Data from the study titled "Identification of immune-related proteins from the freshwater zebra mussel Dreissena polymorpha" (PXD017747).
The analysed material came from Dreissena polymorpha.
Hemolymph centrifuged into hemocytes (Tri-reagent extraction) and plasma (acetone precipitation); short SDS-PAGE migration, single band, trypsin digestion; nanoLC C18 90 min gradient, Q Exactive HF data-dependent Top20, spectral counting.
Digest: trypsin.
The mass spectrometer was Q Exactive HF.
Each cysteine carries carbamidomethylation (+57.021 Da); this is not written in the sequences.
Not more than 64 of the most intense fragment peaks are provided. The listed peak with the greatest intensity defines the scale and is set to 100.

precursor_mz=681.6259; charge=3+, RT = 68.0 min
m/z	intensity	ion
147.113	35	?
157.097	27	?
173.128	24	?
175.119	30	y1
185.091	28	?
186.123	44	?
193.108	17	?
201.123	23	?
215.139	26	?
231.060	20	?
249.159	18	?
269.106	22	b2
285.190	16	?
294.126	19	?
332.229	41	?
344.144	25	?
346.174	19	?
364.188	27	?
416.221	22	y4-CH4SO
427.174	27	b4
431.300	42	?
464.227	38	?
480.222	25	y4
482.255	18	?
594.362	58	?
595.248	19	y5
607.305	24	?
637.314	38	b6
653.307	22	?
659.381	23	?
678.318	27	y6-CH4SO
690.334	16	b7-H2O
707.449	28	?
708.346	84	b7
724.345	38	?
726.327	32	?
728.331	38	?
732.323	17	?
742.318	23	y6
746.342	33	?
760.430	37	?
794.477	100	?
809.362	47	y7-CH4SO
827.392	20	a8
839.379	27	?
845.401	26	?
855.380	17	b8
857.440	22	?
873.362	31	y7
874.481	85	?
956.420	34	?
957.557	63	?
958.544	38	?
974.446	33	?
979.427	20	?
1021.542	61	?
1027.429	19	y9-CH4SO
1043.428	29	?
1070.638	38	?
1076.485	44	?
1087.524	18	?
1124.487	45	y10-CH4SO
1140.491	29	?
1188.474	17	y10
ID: HMASPLAM(ox)PSMMFDSM(ox)AR 85% / HMASPLAMPSM(ox)MFDSM(ox)AR 5% / HMASPLAM(ox)PSMM(ox)FDSMAR 5%
Chemical formula: C84H135N23O26S5
Intensity explained: 26%
Backbone bonds with an ion: 10 of 17
Species: Dreissena polymorpha
Measured neutral mass: 2041.856 Da
Stretches of unproven order: H1-M2, A3-S4, P5-L6, P9-M11, S15-A17